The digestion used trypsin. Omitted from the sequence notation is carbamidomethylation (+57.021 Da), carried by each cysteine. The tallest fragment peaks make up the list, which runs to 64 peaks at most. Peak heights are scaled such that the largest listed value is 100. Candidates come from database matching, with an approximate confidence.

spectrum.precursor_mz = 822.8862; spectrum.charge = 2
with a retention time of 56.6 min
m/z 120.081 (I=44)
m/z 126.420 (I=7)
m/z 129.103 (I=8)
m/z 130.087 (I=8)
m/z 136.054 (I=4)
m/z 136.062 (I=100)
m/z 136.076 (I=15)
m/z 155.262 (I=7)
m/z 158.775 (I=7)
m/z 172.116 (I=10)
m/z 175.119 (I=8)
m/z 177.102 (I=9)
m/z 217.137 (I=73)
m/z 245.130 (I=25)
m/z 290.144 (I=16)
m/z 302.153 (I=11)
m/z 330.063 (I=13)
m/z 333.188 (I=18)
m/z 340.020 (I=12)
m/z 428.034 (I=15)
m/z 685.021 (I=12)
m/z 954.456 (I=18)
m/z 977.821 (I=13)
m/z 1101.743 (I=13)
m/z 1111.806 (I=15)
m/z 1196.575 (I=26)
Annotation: 175.119 [y1]; 333.188 [y3]; 954.456 [y8]; 245.130 [b2]; 302.153 [b3]; 217.137 [a2]; 120.081 [imm(F)]; 136.076 [imm(Y)]
Peptide candidates: {"MLGFNQDEYLTSAR": "90%"}
Modified residues: none | Formula: C71H109N19O24S | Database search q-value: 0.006 | Precursor neutral mass: 1643.758 Da | Order taken from the database: M1-L2, F4-Q6, D7-T11, S12-A13